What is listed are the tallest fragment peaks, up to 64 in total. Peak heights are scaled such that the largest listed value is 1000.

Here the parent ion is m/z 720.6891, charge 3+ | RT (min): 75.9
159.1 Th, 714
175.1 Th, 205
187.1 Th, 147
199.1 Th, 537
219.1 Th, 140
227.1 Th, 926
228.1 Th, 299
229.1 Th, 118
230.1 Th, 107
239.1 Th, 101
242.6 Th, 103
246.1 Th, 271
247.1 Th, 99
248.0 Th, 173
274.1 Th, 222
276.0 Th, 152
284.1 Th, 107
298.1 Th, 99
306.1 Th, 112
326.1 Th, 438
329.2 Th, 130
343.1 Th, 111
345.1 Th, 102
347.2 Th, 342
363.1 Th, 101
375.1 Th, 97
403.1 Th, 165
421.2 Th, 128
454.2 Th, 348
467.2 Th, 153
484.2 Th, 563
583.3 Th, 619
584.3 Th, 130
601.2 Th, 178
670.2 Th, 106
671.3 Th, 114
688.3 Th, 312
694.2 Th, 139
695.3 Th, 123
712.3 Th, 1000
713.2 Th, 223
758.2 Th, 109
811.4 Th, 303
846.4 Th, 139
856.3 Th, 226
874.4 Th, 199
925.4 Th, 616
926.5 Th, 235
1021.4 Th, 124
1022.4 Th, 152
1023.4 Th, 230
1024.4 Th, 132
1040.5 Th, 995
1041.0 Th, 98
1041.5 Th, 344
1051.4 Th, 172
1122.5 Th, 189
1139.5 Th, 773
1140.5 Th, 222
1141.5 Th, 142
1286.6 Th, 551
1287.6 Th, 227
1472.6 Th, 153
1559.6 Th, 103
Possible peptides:
- PEVQFSWFVDNVEVHTAR [99%]
Elemental formula: C99H142N26O29
Calculated monoisotopic mass: 2159.0436 Da
Backbone bonds with an ion: 16 of 17
Residues whose order the peaks leave open: P1-E2
Fragment assignments: [(159.1, "imm(W)"), (175.1, "y1"), (199.1, "a2"), (227.1, "b2"), (242.6, "y4++"), (246.1, "y2"), (298.1, "a3"), (326.1, "b3"), (329.2, "y3-H2O"), (347.2, "y3"), (454.2, "b4"), (467.2, "y4-NH3"), (484.2, "y4"), (583.3, "y5"), (584.3, "y5 iso1"), (601.2, "b5"), (670.2, "b6-H2O"), (671.3, "b6-NH3"), (688.3, "b6"), (694.2, "y6-H2O"), (712.3, "y6"), (713.2, "y6 iso1"), (811.4, "y7"), (846.4, "a7"), (856.3, "b7-H2O"), (874.4, "b7"), (925.4, "y8"), (926.5, "y8 iso1"), (1021.4, "b8"), (1022.4, "y9-H2O"), (1040.5, "y9"), (1122.5, "y10-NH3"), (1139.5, "y10"), (1140.5, "y10 iso1"), (1286.6, "y11"), (1287.6, "y11 iso1"), (1472.6, "y12"), (1559.6, "y13")]

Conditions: The peptides come from proteins digested with trypsin. The spectra were recorded with HCD fragmentation. Expect fragment mass errors of up to 0.5 m/z.